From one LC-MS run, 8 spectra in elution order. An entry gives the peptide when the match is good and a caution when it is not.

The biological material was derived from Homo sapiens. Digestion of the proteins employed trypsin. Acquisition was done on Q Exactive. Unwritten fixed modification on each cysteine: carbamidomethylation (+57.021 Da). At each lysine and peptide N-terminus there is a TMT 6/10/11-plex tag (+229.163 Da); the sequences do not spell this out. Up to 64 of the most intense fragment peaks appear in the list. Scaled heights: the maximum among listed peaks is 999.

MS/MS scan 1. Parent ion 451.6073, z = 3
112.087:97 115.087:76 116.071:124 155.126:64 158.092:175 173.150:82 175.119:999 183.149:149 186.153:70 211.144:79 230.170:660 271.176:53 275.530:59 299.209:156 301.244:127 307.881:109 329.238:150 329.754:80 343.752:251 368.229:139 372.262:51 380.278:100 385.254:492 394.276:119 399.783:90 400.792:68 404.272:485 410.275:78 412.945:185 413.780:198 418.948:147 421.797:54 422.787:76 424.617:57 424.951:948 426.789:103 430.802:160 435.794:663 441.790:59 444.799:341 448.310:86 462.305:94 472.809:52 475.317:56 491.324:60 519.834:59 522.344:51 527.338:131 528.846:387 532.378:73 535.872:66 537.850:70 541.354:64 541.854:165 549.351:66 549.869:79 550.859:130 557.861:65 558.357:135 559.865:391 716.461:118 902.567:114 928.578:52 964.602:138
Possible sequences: {"VKTT[+79.9663]PLR": "95%"}
Theoretical neutral mass: 1351.7994 Da; Error: +0.5 ppm; Intensity explained: 37%; Taxon: Homo sapiens; Precursor neutral mass: 1351.800 Da
Fragment ions:
112.087 97 immonium R-NH3
115.087 76 unknown
116.071 124 unknown
155.126 64 unknown
158.092 175 y1-NH3
173.150 82 unknown
175.119 999 y1
183.149 149 unknown
186.153 70 unknown
211.144 79 unknown
230.170 660 intact tag
271.176 53 y2-NH3
275.530 59 unknown
299.209 156 unknown
301.244 127 a1
307.881 109 unknown
329.238 150 b1
329.754 80 unknown
343.752 251 b2++
368.229 139 y3-NH3
372.262 51 unknown
380.278 100 unknown
385.254 492 y3
394.276 119 b3++
399.783 90 unknown
400.792 68 unknown
404.272 485 unknown
410.275 78 unknown
412.945 185 unknown
413.780 198 unknown
418.948 147 prec-H3PO4+++
421.797 54 unknown
422.787 76 unknown
424.617 57 unknown
424.951 948 unknown
426.789 103 unknown
430.802 160 unknown
435.794 663 b4-H3PO4++
441.790 59 unknown
444.799 341 unknown
448.310 86 unknown
462.305 94 unknown
472.809 52 unknown
475.317 56 unknown
491.324 60 unknown
519.834 59 unknown
522.344 51 unknown
527.338 131 unknown
528.846 387 unknown
532.378 73 unknown
535.872 66 unknown
537.850 70 unknown
541.354 64 unknown
541.854 165 unknown
549.351 66 unknown
549.869 79 unknown
550.859 130 unknown
557.861 65 unknown
558.357 135 unknown
559.865 391 unknown
716.461 118 unknown
902.567 114 unknown
928.578 52 unknown
964.602 138 unknown

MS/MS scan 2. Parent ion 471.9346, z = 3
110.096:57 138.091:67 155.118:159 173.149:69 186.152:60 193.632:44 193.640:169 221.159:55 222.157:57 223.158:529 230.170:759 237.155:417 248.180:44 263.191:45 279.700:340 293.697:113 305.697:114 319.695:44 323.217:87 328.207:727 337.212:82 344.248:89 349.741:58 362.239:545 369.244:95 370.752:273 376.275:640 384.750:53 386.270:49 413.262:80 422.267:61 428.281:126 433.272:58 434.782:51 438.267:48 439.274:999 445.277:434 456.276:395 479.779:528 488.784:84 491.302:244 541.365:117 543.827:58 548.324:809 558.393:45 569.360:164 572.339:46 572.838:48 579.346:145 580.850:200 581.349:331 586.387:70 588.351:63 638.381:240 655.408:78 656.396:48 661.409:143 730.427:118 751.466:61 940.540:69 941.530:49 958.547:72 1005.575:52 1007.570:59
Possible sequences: {"RSLS[+79.9663]LGDK": "99%"}
Theoretical neutral mass: 1412.7794 Da; Error: +1.8 ppm; Intensity explained: 51%; Taxon: Homo sapiens; Precursor neutral mass: 1412.782 Da
Fragment ions:
110.096 57 unknown
138.091 67 unknown
155.118 159 unknown
173.149 69 unknown
186.152 60 unknown
193.632 44 unknown
193.640 169 b1++
221.159 55 unknown
222.157 57 unknown
223.158 529 unknown
230.170 759 intact tag
237.155 417 b2++
248.180 44 unknown
263.191 45 unknown
279.700 340 unknown
293.697 113 b3++
305.697 114 unknown
319.695 44 unknown
323.217 87 unknown
328.207 727 b4-H3PO4++
337.212 82 unknown
344.248 89 unknown
349.741 58 unknown
362.239 545 unknown
369.244 95 unknown
370.752 273 unknown
376.275 640 y1
384.750 53 b5-H3PO4++
386.270 49 b1
413.262 80 b6-H3PO4++
422.267 61 unknown
428.281 126 unknown
433.272 58 unknown
434.782 51 unknown
438.267 48 unknown
439.274 999 prec-H3PO4+++
445.277 434 unknown
456.276 395 b2-NH3
479.779 528 unknown
488.784 84 unknown
491.302 244 y2
541.365 117 unknown
543.827 58 unknown
548.324 809 y3
558.393 45 a3
569.360 164 b3-NH3
572.339 46 unknown
572.838 48 unknown
579.346 145 unknown
580.850 200 unknown
581.349 331 unknown
586.387 70 b3
588.351 63 unknown
638.381 240 unknown
655.408 78 b4-H3PO4
656.396 48 unknown
661.409 143 y4
730.427 118 y5-H3PO4
751.466 61 unknown
940.540 69 b7-H3PO4
941.530 49 unknown
958.547 72 unknown
1005.575 52 unknown
1007.570 59 unknown

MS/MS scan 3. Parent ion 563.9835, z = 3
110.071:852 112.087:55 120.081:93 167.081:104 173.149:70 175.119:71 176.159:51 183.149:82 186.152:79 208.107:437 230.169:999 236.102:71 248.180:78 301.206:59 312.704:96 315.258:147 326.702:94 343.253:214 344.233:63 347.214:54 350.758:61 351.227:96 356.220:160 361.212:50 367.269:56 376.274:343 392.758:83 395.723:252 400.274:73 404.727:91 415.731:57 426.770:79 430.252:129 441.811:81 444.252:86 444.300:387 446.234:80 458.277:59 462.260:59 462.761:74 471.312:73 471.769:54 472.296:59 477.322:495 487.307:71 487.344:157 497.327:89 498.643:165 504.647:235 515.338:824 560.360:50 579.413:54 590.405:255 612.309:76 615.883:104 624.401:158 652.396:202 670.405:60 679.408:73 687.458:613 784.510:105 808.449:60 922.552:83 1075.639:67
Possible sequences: {"ITAHS[+79.9663]SPPLTK": "80%", "ITAHSS[+79.9663]PPLTK": "20%"}
Too few site-determining ions to place the modification firmly.
Taxon: Homo sapiens; Precursor neutral mass: 1688.929 Da
Fragment ions (first sequence):
110.071 852 immonium H
112.087 55 unknown
120.081 93 unknown
167.081 104 unknown
173.149 70 unknown
175.119 71 unknown
176.159 51 unknown
183.149 82 unknown
186.152 79 unknown
208.107 437 unknown
230.169 999 intact tag
236.102 71 unknown
248.180 78 unknown
301.206 59 unknown
312.704 96 unknown
315.258 147 a1
326.702 94 b4++
343.253 214 b1
344.233 63 y4++
347.214 54 unknown
350.758 61 unknown
351.227 96 unknown
356.220 160 unknown
361.212 50 b5-H3PO4++
367.269 56 unknown
376.274 343 y1
392.758 83 y5++
395.723 252 unknown
400.274 73 unknown
404.727 91 b6-H3PO4++
415.731 57 unknown
426.770 79 unknown
430.252 129 unknown
441.811 81 unknown
444.252 86 unknown
444.300 387 b2
446.234 80 unknown
458.277 59 unknown
462.260 59 unknown
462.761 74 unknown
471.312 73 unknown
471.769 54 unknown
472.296 59 unknown
477.322 495 y2
487.307 71 unknown
487.344 157 a3
497.327 89 b3-H2O
498.643 165 unknown
504.647 235 unknown
515.338 824 b3
560.360 50 unknown
579.413 54 unknown
590.405 255 y3
612.309 76 unknown
615.883 104 unknown
624.401 158 a4
652.396 202 b4
670.405 60 unknown
679.408 73 unknown
687.458 613 y4
784.510 105 y5
808.449 60 b6-H3PO4
922.552 83 unknown
1075.639 67 unknown

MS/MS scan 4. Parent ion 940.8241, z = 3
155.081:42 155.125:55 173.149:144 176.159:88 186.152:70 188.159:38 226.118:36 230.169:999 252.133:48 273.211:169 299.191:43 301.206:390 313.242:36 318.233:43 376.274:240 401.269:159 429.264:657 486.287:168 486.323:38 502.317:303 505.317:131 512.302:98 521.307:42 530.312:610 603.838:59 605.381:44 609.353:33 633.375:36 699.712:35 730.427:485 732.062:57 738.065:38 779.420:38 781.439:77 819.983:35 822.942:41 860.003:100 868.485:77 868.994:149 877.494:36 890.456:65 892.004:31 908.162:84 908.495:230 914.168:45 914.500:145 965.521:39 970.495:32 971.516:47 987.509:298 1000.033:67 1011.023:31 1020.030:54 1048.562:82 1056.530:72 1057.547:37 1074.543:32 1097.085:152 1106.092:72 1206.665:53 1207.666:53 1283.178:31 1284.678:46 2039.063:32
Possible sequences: {"AQTPPGPSLSGS[+79.9663]KSPCPQEK": "60%", "AQTPPGPSLSGSKS[+79.9663]PCPQEK": "30%", "AQTPPGPSLS[+79.9663]GSKSPCPQEK": "10%"}
Too few site-determining ions to place the modification firmly.
Taxon: Homo sapiens; Precursor neutral mass: 2819.450 Da
Fragment ions (first sequence):
155.081 42 int PG
155.125 55 unknown
173.149 144 unknown
176.159 88 unknown
186.152 70 unknown
188.159 38 unknown
226.118 36 int PQ
230.169 999 intact tag
252.133 48 int PPG
273.211 169 a1
299.191 43 unknown
301.206 390 b1
313.242 36 unknown
318.233 43 unknown
376.274 240 y1
401.269 159 a2
429.264 657 b2
486.287 168 unknown
486.323 38 unknown
502.317 303 a3
505.317 131 y2
512.302 98 b3-H2O
521.307 42 unknown
530.312 610 b3
603.838 59 unknown
605.381 44 unknown
609.353 33 b4-H2O
633.375 36 y3
699.712 35 unknown
730.427 485 y4
732.062 57 unknown
738.065 38 unknown
779.420 38 y10-H3PO4++
781.439 77 b6
819.983 35 unknown
822.942 41 y11-H3PO4++
860.003 100 unknown
868.485 77 b14-H3PO4++
868.994 149 b14-H3PO4++ iso1
877.494 36 unknown
890.456 65 y5
892.004 31 unknown
908.162 84 prec-H3PO4+++
908.495 230 prec-H3PO4+++ iso1
914.168 45 unknown
914.500 145 unknown
965.521 39 b8
970.495 32 unknown
971.516 47 y14-H3PO4++
987.509 298 y6
1000.033 67 y15-H3PO4++
1011.023 31 unknown
1020.030 54 unknown
1048.562 82 y16-H3PO4++
1056.530 72 y7-H2O
1057.547 37 unknown
1074.543 32 y7
1097.085 152 y17-H3PO4++
1106.092 72 unknown
1206.665 53 unknown
1207.666 53 unknown
1283.178 31 unknown
1284.678 46 unknown
2039.063 32 unknown

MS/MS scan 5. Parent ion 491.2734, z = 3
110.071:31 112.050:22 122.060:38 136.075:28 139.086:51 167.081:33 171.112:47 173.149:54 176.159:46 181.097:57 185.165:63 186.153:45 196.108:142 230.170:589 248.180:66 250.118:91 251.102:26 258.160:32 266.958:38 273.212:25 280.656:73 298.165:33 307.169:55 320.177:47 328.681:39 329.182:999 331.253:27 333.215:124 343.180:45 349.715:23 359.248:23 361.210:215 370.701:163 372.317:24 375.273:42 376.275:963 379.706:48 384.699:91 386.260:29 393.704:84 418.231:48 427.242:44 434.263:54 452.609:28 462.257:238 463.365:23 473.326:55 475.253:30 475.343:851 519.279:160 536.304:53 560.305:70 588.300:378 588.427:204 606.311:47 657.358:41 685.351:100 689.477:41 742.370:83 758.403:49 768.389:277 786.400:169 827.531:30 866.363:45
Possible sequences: {"MTGS[+79.9663]PTLVK": "99%"}
Theoretical neutral mass: 1470.7923 Da; Error: +4.1 ppm; Intensity explained: 53%; Taxon: Homo sapiens; Precursor neutral mass: 1470.798 Da
Fragment ions:
110.071 31 unknown
112.050 22 unknown
122.060 38 unknown
136.075 28 unknown
139.086 51 unknown
167.081 33 unknown
171.112 47 unknown
173.149 54 unknown
176.159 46 unknown
181.097 57 unknown
185.165 63 unknown
186.153 45 unknown
196.108 142 unknown
230.170 589 intact tag
248.180 66 unknown
250.118 91 unknown
251.102 26 unknown
258.160 32 unknown
266.958 38 unknown
273.212 25 unknown
280.656 73 unknown
298.165 33 unknown
307.169 55 unknown
320.177 47 unknown
328.681 39 unknown
329.182 999 unknown
331.253 27 unknown
333.215 124 a1
343.180 45 unknown
349.715 23 unknown
359.248 23 y1-NH3
361.210 215 b1
370.701 163 unknown
372.317 24 unknown
375.273 42 unknown
376.275 963 y1
379.706 48 unknown
384.699 91 unknown
386.260 29 unknown
393.704 84 unknown
418.231 48 unknown
427.242 44 unknown
434.263 54 a2
452.609 28 unknown
462.257 238 b2
463.365 23 unknown
473.326 55 unknown
475.253 30 unknown
475.343 851 y2
519.279 160 b3
536.304 53 unknown
560.305 70 unknown
588.300 378 b4-H3PO4
588.427 204 y3
606.311 47 unknown
657.358 41 unknown
685.351 100 b5-H3PO4
689.477 41 y4
742.370 83 unknown
758.403 49 unknown
768.389 277 unknown
786.400 169 b6-H3PO4
827.531 30 unknown
866.363 45 b6-H2O

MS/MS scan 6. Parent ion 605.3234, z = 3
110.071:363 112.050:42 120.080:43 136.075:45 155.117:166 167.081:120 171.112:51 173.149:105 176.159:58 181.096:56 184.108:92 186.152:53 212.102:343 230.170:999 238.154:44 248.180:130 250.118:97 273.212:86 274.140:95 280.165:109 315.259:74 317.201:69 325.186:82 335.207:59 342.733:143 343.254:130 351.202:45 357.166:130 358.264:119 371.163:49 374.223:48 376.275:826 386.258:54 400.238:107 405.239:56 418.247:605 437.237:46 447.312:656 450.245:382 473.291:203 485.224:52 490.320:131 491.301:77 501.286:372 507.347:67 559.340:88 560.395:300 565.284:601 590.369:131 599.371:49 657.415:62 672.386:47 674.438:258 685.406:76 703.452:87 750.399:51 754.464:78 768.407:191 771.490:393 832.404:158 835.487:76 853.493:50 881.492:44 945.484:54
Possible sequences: {"STM[+15.9949]PTS[+79.9663]LPNLAK": "50%", "STM[+15.9949]PT[+79.9663]SLPNLAK": "45%"}
Too few site-determining ions to place the modification firmly.
Taxon: Homo sapiens; Precursor neutral mass: 1812.948 Da
Fragment ions (first sequence):
110.071 363 unknown
112.050 42 unknown
120.080 43 unknown
136.075 45 unknown
155.117 166 unknown
167.081 120 unknown
171.112 51 unknown
173.149 105 unknown
176.159 58 unknown
181.096 56 unknown
184.108 92 unknown
186.152 53 unknown
212.102 343 unknown
230.170 999 intact tag
238.154 44 unknown
248.180 130 unknown
250.118 97 unknown
273.212 86 unknown
274.140 95 unknown
280.165 109 unknown
315.259 74 unknown
317.201 69 b1
325.186 82 int LPN
335.207 59 unknown
342.733 143 unknown
343.254 130 unknown
351.202 45 unknown
357.166 130 unknown
358.264 119 y1-H2O
371.163 49 unknown
374.223 48 unknown
376.275 826 y1
386.258 54 unknown
400.238 107 b2-H2O
405.239 56 unknown
418.247 605 b2
437.237 46 unknown
447.312 656 y2
450.245 382 unknown
473.291 203 unknown
485.224 52 unknown
490.320 131 unknown
491.301 77 unknown
501.286 372 b3-CH4SO
507.347 67 unknown
559.340 88 unknown
560.395 300 y3
565.284 601 b3
590.369 131 unknown
599.371 49 unknown
657.415 62 y4-NH3
672.386 47 unknown
674.438 258 y4
685.406 76 unknown
703.452 87 unknown
750.399 51 unknown
754.464 78 y5-NH3
768.407 191 unknown
771.490 393 y5
832.404 158 b6-H3PO4
835.487 76 unknown
853.493 50 unknown
881.492 44 unknown
945.484 54 b7-H3PO4

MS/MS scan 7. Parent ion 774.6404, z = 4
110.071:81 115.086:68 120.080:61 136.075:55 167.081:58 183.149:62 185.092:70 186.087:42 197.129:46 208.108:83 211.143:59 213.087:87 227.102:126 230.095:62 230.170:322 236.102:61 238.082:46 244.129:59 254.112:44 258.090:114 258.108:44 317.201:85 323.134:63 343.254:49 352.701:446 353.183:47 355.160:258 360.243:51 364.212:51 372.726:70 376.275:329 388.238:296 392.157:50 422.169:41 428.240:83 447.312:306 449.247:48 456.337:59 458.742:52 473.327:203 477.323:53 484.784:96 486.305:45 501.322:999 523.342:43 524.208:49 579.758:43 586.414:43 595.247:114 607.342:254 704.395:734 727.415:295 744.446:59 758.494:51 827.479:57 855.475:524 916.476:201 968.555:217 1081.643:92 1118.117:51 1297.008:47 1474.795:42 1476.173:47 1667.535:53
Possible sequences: {"SAIPEQIISSTLSS[+79.9663]PSSNAPDPCAK": "40%", "SAIPEQIISS[+79.9663]TLSSPSSNAPDPCAK": "10%", "SAIPEQIIS[+79.9663]STLSSPSSNAPDPCAK": "10%", "SAIPEQIISSTLS[+79.9663]SPSSNAPDPCAK": "10%"}
Too few site-determining ions to place the modification firmly.
Precursor neutral mass: 3094.532 Da
Fragment ions (first sequence):
110.071 81 unknown
115.086 68 unknown
120.080 61 unknown
136.075 55 unknown
167.081 58 int PS-H2O
183.149 62 int IP-CO
185.092 70 int PS
186.087 42 int NA
197.129 46 unknown
208.108 83 unknown
211.143 59 int IP
213.087 87 int PD
227.102 126 int PE
230.095 62 int PC-CO
230.170 322 intact tag
236.102 61 unknown
238.082 46 unknown
244.129 59 unknown
254.112 44 unknown
258.090 114 int PC
258.108 44 int EQ
317.201 85 b1
323.134 63 unknown
343.254 49 unknown
352.701 446 y4++
353.183 47 unknown
355.160 258 int PEQ
360.243 51 a2
364.212 51 unknown
372.726 70 unknown
376.275 329 y1
388.238 296 b2
392.157 50 unknown
422.169 41 unknown
428.240 83 unknown
447.312 306 y2
449.247 48 unknown
456.337 59 unknown
458.742 52 y6++
473.327 203 a3
477.323 53 unknown
484.784 96 unknown
486.305 45 unknown
501.322 999 b3
523.342 43 unknown
524.208 49 unknown
579.758 43 unknown
586.414 43 unknown
595.247 114 unknown
607.342 254 y3
704.395 734 y4
727.415 295 b5
744.446 59 unknown
758.494 51 unknown
827.479 57 a6
855.475 524 b6
916.476 201 y6
968.555 217 b7
1081.643 92 b8
1118.117 51 unknown
1297.008 47 unknown
1474.795 42 unknown
1476.173 47 unknown
1667.535 53 unknown

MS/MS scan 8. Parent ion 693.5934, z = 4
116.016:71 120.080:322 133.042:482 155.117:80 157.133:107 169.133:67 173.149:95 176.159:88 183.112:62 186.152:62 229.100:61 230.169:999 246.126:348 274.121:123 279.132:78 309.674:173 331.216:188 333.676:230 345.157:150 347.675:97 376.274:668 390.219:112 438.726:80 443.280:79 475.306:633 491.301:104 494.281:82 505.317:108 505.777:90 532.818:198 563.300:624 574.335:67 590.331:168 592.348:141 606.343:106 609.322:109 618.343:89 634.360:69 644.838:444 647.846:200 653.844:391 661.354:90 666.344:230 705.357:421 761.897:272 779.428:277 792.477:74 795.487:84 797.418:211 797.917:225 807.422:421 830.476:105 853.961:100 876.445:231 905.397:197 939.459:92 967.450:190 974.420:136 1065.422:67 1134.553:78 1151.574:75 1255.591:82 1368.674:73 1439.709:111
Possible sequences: {"TYS[+79.9663]MICLAIDDDDKTDK": "99%"}
Theoretical neutral mass: 2770.3415 Da; Error: +1.1 ppm; Intensity explained: 60%; Taxon: Homo sapiens; Precursor neutral mass: 2770.344 Da
Fragment ions:
116.016 71 unknown
120.080 322 unknown
133.042 482 immonium C(cam)
155.117 80 unknown
157.133 107 unknown
169.133 67 unknown
173.149 95 unknown
176.159 88 unknown
183.112 62 unknown
186.152 62 unknown
229.100 61 unknown
230.169 999 intact tag
246.126 348 int IC-CO
274.121 123 int IC
279.132 78 unknown
309.674 173 unknown
331.216 188 b1
333.676 230 unknown
345.157 150 int CLA
347.675 97 unknown
376.274 668 y1
390.219 112 unknown
438.726 80 unknown
443.280 79 unknown
475.306 633 y4++
491.301 104 y2
494.281 82 b2
505.317 108 unknown
505.777 90 unknown
532.818 198 y5++
563.300 624 b3-H3PO4
574.335 67 y3-H2O
590.331 168 y6++
592.348 141 y3
606.343 106 unknown
609.322 109 unknown
618.343 89 unknown
634.360 69 unknown
644.838 444 unknown
647.846 200 y7++
653.844 391 unknown
661.354 90 unknown
666.344 230 unknown
705.357 421 y8++
761.897 272 y9++
779.428 277 unknown
792.477 74 unknown
795.487 84 unknown
797.418 211 y10++
797.917 225 y10++ iso1
807.422 421 b5-H3PO4
830.476 105 unknown
853.961 100 y11++
876.445 231 unknown
905.397 197 b5
939.459 92 unknown
967.450 190 b6-H3PO4
974.420 136 unknown
1065.422 67 b6
1134.553 78 unknown
1151.574 75 b8-H3PO4
1255.591 82 unknown
1368.674 73 unknown
1439.709 111 unknown